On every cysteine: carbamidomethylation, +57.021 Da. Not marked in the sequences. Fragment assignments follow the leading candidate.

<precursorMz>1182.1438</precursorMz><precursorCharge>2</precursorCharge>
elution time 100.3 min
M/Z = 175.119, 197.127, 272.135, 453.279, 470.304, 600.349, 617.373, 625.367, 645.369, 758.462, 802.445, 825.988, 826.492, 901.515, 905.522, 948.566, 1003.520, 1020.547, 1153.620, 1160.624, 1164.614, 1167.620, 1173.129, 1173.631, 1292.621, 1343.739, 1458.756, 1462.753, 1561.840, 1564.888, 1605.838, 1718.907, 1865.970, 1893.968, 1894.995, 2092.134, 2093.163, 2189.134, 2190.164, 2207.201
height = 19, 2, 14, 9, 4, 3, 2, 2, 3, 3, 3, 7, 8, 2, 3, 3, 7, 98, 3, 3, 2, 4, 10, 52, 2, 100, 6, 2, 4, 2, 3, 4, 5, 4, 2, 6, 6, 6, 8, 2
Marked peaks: y13 = 1343.739; b8 = 1020.547; precursor-NH3++ = 1173.631; y1 = 175.119; b2 = 272.135; precursor-H2O++ = 1173.129; y4-NH3 = 453.279; y20-NH3 = 2190.164; b8-NH3 = 1003.520; y19 = 2092.134; y14 = 1458.756; b20 = 2189.134; y17 = 1865.970; y4 = 470.304; y16 = 1718.907; b14 = 1561.840; b17 = 1893.968; b6 = 758.462; b7 = 905.522; y11++ = 600.349; y15 = 1605.838; y7 = 802.445; b5 = 645.369; b13 = 1462.753; b10 = 1164.614; internal PV = 197.127; y20 = 2207.201; y8 = 901.515; y5 = 617.373
Proposed peptide: RDILFLFDGSANLVGQFPVVR, probability 99%
PTMs: none
Formula: C110H171N29O29
Theoretical neutral mass: 2362.2798 Da
Mass error: -2.8 ppm
Matched intensity: 90%
Bond coverage: 13 of 20
Order not shown by the fragments: G9-S10, A11-L13, G15-Q16, P18-V20

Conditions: Species: Homo sapiens. The sample: material: lung tissue; clinical group: lung adenocarcinoma tumor; method: nanoLC-MS/MS, Q Exactive Plus, data-dependent, label-free. Digestion of the proteins employed trypsin. Peptides were fragmented with HCD.